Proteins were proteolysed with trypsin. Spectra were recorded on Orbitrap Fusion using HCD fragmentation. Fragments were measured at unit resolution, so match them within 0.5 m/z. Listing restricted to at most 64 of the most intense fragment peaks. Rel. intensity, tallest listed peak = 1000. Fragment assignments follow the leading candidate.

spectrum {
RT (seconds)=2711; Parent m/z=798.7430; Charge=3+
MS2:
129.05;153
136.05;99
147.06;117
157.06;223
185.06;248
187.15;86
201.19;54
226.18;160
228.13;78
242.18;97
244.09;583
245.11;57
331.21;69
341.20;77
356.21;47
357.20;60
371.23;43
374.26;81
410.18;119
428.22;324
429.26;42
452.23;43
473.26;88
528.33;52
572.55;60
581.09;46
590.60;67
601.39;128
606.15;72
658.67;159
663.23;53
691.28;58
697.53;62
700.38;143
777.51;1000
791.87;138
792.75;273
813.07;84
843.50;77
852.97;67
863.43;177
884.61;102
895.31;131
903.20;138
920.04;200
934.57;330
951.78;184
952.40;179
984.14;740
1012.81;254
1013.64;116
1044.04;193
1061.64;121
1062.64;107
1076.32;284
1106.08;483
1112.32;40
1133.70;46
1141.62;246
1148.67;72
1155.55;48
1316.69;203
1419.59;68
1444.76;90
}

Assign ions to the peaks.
{"147.06": "y1 +K", "374.26": "y3 +QV", "473.26": "y4 +V", "601.39": "y5 +Q", "700.38": "y6 +V", "863.43": "y7 +Y", "1148.67": "y10 +GDL", "1316.69": "y12 +PA", "658.67": "y12++", "1444.76": "y14 +GA", "791.87": "y15++ +H", "984.14": "y19++", "1012.81": "y20++ +G", "185.06": "b2 +LA", "242.18": "b3 +G", "371.23": "b4 +E", "428.22": "b5 +G", "129.05": "y1-H2O", "228.13": "y2-H2O", "356.21": "y3-H2O", "357.20": "y3-NH3", "410.18": "b5-H2O", "952.40": "b20-H2O++", "157.06": "a2", "792.75": "precursor-H2O+++", "136.05": "imm. Y", "429.26": "b5 13C"}

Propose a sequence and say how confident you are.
{"LAGEGEAGQHGAPAGDLYVQVQVK": 0.99}

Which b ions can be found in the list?
b2, b3, b4 and b5.

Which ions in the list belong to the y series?
y1, y3, y4, y5, y6, y7, y10, y12, y14, y15, y19 and y20.

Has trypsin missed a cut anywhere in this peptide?
It has none.